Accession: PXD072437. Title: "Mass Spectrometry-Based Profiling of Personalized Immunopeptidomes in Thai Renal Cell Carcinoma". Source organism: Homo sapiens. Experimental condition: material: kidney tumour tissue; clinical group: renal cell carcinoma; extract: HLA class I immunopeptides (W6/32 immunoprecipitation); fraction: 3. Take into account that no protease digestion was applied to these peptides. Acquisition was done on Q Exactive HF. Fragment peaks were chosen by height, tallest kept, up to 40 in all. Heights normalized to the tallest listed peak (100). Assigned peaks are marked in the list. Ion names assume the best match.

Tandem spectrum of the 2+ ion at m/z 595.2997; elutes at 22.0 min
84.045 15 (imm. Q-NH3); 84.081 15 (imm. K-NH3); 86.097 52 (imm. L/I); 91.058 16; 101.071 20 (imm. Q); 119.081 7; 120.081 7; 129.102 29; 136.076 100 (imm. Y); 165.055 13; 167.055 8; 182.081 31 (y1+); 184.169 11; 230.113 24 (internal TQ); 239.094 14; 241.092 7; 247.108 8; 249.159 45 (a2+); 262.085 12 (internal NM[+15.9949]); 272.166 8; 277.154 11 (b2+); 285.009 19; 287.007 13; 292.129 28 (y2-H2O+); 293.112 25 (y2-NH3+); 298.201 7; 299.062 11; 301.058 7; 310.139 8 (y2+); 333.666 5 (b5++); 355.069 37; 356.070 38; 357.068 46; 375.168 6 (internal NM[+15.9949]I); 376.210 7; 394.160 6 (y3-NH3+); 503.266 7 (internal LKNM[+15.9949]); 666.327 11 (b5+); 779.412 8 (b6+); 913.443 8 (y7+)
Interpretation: YLKNM[+15.9949]ITQY
Probability: 99%
Could also be: none
Modifications: oxidation on M5; Formula: C54H84N12O16S; Monoisotopic mass: 1188.5849 Da; Mass error: -0.0 ppm; Explained intensity: 58%; Protein: Importin-7 (IPO7, O95373); Position in protein: 59-67; Organism: Homo sapiens